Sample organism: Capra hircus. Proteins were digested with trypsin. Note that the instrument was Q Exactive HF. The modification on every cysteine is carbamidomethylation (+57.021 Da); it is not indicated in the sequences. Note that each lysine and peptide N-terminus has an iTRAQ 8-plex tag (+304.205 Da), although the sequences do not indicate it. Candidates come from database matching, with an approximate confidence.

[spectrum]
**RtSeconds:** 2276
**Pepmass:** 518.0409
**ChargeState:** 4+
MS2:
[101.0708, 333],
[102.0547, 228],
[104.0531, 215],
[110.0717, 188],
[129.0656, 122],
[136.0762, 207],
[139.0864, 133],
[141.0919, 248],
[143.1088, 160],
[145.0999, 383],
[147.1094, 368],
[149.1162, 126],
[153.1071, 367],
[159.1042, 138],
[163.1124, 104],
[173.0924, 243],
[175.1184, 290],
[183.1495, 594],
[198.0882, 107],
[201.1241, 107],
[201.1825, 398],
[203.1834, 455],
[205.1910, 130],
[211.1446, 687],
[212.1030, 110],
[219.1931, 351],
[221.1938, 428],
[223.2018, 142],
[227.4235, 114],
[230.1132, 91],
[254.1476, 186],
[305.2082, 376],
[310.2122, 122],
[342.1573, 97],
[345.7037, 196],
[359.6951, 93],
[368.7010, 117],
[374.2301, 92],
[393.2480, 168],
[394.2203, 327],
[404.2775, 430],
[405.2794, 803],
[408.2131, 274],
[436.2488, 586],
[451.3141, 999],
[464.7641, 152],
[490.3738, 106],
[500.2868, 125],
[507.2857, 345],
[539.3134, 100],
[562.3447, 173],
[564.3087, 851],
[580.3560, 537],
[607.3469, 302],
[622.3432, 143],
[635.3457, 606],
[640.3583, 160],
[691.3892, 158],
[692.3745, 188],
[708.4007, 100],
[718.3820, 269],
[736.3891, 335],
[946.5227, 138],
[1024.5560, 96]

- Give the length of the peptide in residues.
  15 residues.

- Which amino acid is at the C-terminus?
  Lysine, symbol K.

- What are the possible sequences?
  MAGATPLVTAGSQEK
ID confidence: 99%

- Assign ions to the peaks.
  imm Q 101.0708
imm E 102.0547
imm M 104.0531
internal GAT-18 212.1030
internal GAT 230.1132
intact tag 305.2082
internal PLV 310.2122
y(3)-18^2 345.7037
b(1) 436.2488
y(1) 451.3141
b(2) 507.2857
internal PLVTAG 539.3134
y(2)-18 562.3447
b(3) 564.3087
y(2) 580.3560
a(4) 607.3469
b(4) 635.3457
y(3)-17 691.3892
b(5)-18 718.3820
b(5) 736.3891
b(7) 946.5227
y(7) 1024.5560

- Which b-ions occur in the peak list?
  b1, b2, b3, b4, b5 and b7.

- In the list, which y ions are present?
  y1, y2 and y7.

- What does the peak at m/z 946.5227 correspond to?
  The signal at m/z 946.5227 corresponds to b(7), namely the first 7 residues (MAGATPL), charge 1+.